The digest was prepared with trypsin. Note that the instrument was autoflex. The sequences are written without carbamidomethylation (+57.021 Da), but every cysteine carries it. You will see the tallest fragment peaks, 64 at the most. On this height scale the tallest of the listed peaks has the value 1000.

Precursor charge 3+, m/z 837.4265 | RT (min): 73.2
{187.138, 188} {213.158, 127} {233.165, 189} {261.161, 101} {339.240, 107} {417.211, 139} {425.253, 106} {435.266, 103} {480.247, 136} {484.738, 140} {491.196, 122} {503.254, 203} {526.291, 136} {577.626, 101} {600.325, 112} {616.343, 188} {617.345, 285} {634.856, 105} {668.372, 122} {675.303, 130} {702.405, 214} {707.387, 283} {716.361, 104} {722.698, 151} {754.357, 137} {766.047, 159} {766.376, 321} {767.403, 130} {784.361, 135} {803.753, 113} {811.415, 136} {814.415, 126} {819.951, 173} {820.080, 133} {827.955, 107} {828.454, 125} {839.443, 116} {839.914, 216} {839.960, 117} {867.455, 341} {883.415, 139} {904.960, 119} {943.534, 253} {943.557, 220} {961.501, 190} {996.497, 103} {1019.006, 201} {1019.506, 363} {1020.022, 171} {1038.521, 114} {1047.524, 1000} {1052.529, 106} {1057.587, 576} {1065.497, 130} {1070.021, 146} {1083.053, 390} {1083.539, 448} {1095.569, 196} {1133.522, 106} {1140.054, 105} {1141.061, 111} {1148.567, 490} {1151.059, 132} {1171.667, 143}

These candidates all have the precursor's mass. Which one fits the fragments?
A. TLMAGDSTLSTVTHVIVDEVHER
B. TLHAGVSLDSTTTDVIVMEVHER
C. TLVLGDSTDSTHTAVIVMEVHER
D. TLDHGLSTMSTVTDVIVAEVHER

Which one? A, TLMAGDSTLSTVTHVIVDEVHER.

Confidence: 0.99
Peak labels:
b4: 417.21
y13++: 767.40
y6: 784.36
b16++: 814.42
y15++: 867.46
y7: 883.42
y17++: 961.50
y8: 996.50
y18++: 1019.01
y18++ 13C: 1019.51
y19-H2O++: 1038.52
y19++: 1047.52
y20++: 1083.05
y9: 1095.57
y21-NH3++: 1140.05
y21++: 1148.57
Looks chimeric with: IFQNLNGALDEVVLK [z=2] - b4 503.25, b5 616.34, y9 943.53, y10 1057.59